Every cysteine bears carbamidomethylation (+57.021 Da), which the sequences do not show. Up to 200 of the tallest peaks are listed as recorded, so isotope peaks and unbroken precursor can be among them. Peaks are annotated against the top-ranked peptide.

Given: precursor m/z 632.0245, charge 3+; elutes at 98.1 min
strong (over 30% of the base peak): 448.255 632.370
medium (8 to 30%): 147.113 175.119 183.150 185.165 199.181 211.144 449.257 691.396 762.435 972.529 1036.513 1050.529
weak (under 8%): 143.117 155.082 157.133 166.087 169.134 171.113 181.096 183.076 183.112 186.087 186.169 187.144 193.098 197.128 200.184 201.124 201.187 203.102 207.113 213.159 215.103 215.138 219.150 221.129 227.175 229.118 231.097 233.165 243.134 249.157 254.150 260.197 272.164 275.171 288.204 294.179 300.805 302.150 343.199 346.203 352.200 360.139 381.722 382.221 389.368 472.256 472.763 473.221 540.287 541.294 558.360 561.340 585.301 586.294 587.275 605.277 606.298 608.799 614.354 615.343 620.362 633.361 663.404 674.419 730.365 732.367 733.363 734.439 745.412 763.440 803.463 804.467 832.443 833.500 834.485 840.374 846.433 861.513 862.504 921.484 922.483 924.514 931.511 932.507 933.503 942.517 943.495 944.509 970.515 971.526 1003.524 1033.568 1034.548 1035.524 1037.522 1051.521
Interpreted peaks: 147.113 is y1 | 186.087 is int GGA | 294.179 is y2 | 302.150 is int PGF | 343.199 is int AAVT | 346.203 is b7++ | 360.139 is int TEE | 381.722 is b8++ | 382.221 is b8++ isotope | 448.255 is y4 | 449.257 is y4 isotope | 473.221 is int TEEI | 561.340 is y5 | 620.362 is b6 | 663.404 is a7 | 674.419 is y6 | 691.396 is b7 | 734.439 is a8 | 745.412 is b8-NH3 | 762.435 is b8 | 763.440 is b8 isotope | 803.463 is y7 | 804.467 is y7 isotope | 861.513 is b9 | 932.507 is y8 | 933.503 is y8 isotope | 1033.568 is y9
Hits:
1. RHVIGGAAVTEEIIPGFK: 99%
PTMs: none; Error: +2.3 ppm; Taxon: Rattus norvegicus

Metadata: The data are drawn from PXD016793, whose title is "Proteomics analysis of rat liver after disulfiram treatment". The sample originates from Rattus norvegicus. The sample: strain: Sprague-Dawley; material: liver; treatment: none (standard diet alone); dose: 0 mg/kg body weight; medium: standard diet; time: 12 weeks. Proteolysis was carried out with trypsin. Measured on Q Exactive (HCD).